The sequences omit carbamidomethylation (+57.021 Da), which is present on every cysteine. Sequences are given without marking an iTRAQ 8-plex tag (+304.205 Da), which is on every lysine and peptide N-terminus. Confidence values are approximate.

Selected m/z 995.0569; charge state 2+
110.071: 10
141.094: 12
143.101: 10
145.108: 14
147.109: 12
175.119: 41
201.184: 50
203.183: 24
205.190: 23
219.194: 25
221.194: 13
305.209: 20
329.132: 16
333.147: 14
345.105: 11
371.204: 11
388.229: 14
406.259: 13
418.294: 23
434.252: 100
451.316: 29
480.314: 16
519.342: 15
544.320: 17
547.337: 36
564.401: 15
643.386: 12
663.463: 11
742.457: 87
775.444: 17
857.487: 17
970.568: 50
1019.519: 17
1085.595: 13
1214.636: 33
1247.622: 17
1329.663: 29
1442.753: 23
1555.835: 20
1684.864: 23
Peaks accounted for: 175.12 -> y1 | 388.23 -> y4 | 544.32 -> y6 | 643.39 -> y7 | 742.46 -> y8 | 857.49 -> y9 | 970.57 -> y10 | 1085.60 -> y11 | 1214.64 -> y12 | 1329.66 -> y13 | 1442.75 -> y14 | 1555.84 -> y15 | 434.25 -> b1 | 547.34 -> b2 | 775.44 -> b4 | 1019.52 -> b6 | 1247.62 -> b8 | 371.20 -> y4-NH3 | 406.26 -> a1 | 519.34 -> a2
Shortlist:
#1 ELLDEDIDVVGVGGVR [90%]
Theoretical neutral mass: 1988.0733 Da; Error: +13.0 ppm; Cleavages seen: 12 of 15; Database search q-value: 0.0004; Measured neutral mass: 1988.099 Da

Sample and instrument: Sample: Phaeodactylum tricornutum. Enzyme used for proteolysis: trypsin. Analysis was carried out on LTQ Orbitrap Velos.